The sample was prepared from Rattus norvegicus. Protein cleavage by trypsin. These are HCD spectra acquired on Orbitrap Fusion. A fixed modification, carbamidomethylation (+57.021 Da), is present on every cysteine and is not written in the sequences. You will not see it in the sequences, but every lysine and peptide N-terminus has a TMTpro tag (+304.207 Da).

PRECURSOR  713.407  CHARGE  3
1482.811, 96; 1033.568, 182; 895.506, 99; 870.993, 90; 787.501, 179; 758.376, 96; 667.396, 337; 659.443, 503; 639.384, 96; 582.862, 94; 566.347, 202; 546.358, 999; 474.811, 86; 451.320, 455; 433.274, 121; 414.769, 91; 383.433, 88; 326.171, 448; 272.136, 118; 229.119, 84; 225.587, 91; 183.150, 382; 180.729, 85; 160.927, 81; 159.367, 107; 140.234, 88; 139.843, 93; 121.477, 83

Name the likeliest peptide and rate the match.
GALLQMDPIDLTDK
Certainty: secure
Also possible: none found

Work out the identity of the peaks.
451.320 → y1
566.347 → y2
667.396 → y3
895.506 → y5
433.274 → b2
546.358 → b3
659.443 → b4
787.501 → b5
1033.568 → b7
229.119 → int. ID
326.171 → int. DPI

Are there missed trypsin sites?
No, none.

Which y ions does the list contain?
y1, y2, y3 and y5.